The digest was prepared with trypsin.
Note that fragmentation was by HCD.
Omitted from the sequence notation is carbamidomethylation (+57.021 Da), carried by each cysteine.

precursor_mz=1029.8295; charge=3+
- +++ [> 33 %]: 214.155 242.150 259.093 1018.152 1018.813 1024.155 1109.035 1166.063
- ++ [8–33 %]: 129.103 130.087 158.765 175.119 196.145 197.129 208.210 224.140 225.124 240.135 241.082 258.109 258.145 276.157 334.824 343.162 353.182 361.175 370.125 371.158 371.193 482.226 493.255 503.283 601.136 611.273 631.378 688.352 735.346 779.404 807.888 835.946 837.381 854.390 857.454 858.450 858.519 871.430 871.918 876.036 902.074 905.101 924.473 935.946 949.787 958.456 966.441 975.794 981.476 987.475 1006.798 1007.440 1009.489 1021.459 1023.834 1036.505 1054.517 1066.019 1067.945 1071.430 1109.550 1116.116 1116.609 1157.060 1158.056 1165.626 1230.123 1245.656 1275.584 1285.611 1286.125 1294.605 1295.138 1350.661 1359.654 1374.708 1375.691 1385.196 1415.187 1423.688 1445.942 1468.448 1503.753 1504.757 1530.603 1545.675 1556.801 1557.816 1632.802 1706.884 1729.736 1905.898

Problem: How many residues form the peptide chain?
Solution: Length: 25 residues.

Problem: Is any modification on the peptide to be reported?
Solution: No reportable modification.

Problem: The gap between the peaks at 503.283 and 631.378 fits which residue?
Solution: Gap of 128.095 observed, consistent with residue mass 128.095 for lysine (K).

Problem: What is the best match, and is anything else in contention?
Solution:
  QLEEEKNSLQEQQEEEEEARKNLEK (prob. 0.99)

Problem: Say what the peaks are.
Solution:
1024.155: parent-NH3 3+
214.155: a_2
259.093: int EE
1166.063: y_19 2+
1109.035: y_18 2+
242.150: b_2
129.103: y_1-H2O
224.140: b_2-H2O
1286.125: y_21-NH3 2+
1054.517: b_9-NH3
258.145: y_2-H2O
1116.609: y_9
1023.834: parent-H2O 3+
1415.187: y_23-NH3 2+
225.124: b_2-NH3
871.918: y_14-NH3 2+
353.182: b_3-H2O
854.390: b_7-NH3
1374.708: y_11
482.226: b_4-H2O
1230.123: y_20 2+
1504.757: y_12 iso1
1350.661: y_22-NH3 2+
371.193: b_3
1423.688: y_23 2+
1503.753: y_12
807.888: y_13-NH3 2+
858.519: y_7
1157.060: y_19-H2O 2+
1245.656: y_10
241.082: int EE-H2O
871.430: b_7
258.109: int QE
1294.605: y_21 2+
958.456: b_8
611.273: b_5-H2O
935.946: y_15-H2O 2+
130.087: y_1-NH3
631.378: y_5
503.283: y_4
1285.611: y_21-H2O 2+
276.157: y_2

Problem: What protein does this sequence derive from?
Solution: Myosin-10 (MYH10, P35580), residues 1340 to 1364.

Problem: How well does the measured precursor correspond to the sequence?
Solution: The calculated m/z equals 1029.8286; accordingly, the error equals +0.9 ppm.

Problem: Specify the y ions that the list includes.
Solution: y2, y4, y5, y7, y9, y10, y11, y12, y18, y19, y20, y21 and y23.

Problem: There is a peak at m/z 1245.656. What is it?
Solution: m/z 1245.656 is assigned as y_10, that is, the last 10 residues (EEEARKNLEK), charge 1+.